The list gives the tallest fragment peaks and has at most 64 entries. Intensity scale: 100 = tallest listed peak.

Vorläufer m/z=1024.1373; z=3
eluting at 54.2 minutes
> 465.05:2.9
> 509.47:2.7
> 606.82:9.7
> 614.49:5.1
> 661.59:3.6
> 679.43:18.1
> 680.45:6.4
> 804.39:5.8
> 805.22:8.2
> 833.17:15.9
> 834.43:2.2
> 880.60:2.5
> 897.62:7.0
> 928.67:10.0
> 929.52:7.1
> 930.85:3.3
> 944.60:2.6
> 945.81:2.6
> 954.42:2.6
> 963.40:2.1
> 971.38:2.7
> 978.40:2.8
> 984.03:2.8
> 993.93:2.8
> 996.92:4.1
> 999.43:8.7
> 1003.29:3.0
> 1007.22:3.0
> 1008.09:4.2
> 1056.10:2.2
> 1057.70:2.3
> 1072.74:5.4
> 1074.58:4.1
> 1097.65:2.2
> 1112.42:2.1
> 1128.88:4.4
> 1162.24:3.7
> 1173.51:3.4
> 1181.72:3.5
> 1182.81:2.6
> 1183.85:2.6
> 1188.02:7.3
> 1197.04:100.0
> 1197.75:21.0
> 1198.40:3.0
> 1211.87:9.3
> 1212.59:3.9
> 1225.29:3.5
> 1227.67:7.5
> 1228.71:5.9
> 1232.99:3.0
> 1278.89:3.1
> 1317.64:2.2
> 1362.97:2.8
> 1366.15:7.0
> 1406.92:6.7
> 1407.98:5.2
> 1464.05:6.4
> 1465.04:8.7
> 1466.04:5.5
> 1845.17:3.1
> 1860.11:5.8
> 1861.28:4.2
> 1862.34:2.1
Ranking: {"GLP(+15.99)GP(+15.99)PGAP(+15.99)GPQGFQGP(+15.99)PGEPGEP(+15.99)GGSGPMGPR": 0.20, "GLP(+15.99)GPP(+15.99)GAPGP(+15.99)QGFQGP(+15.99)PGEPGEP(+15.99)GGSGPMGPR": 0.10, "GLP(+15.99)GP(+15.99)PGAPGP(+15.99)QGFQGPP(+15.99)GEPGEP(+15.99)GGSGPMGPR": 0.10, "other": 0.60}
Localization is not certain.
Peaks accounted for, assuming the first:
ion	m/z
y6	614.49
b8-H2O	661.59
b8	679.43
b8 isotope	680.45
y18^2	833.17
y10	928.67
y10 isotope	929.52
b20^2	930.85
y21^2	999.43
y12-NH3	1097.65
b24^2	1128.88
y13	1211.87
b14	1278.89
b30-H2O^2	1362.97
b15	1406.92
b15 isotope	1407.98
b16	1464.05
b20	1860.11
b20 isotope	1861.28

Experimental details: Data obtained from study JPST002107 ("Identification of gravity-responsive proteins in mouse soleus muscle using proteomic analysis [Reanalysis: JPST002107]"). The specimen is from Mus musculus. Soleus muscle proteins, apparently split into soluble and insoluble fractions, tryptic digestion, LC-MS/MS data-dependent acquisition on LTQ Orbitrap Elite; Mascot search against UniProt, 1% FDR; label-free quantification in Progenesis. Conditions of this sample: strain: C57BL/6J; material: soleus muscle; treatment: hypergravity. Digest: trypsin. The instrument was LTQ Orbitrap Elite. Low-resolution MS/MS; allow 0.5 m/z on fragment masses.